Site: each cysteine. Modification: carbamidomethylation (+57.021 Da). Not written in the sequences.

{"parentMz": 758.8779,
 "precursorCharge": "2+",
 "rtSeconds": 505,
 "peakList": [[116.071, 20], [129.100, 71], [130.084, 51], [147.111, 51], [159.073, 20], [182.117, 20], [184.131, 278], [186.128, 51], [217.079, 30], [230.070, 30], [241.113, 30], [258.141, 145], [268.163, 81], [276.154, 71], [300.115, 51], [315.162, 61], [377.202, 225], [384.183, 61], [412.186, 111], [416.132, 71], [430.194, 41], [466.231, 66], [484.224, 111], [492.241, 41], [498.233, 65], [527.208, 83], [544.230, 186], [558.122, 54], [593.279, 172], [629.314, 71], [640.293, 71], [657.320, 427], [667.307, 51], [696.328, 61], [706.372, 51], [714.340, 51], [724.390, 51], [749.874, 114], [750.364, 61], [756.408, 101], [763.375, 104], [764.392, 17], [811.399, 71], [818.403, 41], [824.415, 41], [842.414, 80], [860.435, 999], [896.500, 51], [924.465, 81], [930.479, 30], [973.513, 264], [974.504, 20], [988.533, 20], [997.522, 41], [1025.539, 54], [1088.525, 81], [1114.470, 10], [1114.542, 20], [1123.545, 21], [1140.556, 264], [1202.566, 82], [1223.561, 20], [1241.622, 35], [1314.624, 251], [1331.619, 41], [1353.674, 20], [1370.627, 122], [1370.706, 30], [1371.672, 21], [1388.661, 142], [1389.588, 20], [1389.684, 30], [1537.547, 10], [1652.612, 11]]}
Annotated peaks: 147.11: y1 +K, 276.15: y2 +E, 377.20: y3 +T, 492.24: y4 +D, 593.28: y5 +T, 706.37: y6 +L, 763.38: y7 +G, 860.44: y8 +P, 973.51: y9 +L, 1088.53: y10 +D, 1202.57: y11 +N, 1331.62: y12 +E, 1388.66: y13 +G, 186.13: b2 +KG, 315.16: b3 +E, 544.23: b5 +ND, 657.32: b6 +L, 811.40: b8 +PG, 924.47: b9 +L, 1025.54: b10 +T, 1140.56: b11 +D, 1241.62: b12 +T, 1370.63: b13 +E, 129.10: y1-H2O, 130.08: y1-NH3, 258.14: y2-H2O, 842.41: y8-H2O, 1314.62: y12-NH3, 1371.67: y13-NH3, 412.19: b4-NH3, 527.21: b5-NH3, 640.29: b6-NH3, 1123.55: b11-NH3, 1223.56: b12-H2O, 629.31: a6, 997.52: a10, 749.87: precursor-H2O²⁺, 750.36: precursor-NH3²⁺, 217.08: internal TD, 268.16: internal LPG, 974.50: y9 M+1, 1389.68: y13 M+1
Match: KGENDLPGLTDTEK
Confidence in the match: good
Calculated monoisotopic mass: 1515.7417 Da | Precursor error: -0.3 ppm | Explained intensity: 76% | Measured neutral mass: 1515.741 Da

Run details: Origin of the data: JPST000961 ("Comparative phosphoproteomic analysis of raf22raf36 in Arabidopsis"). Sample species: Arabidopsis thaliana. Digestion of the proteins employed trypsin. Spectra from TripleTOF 5600.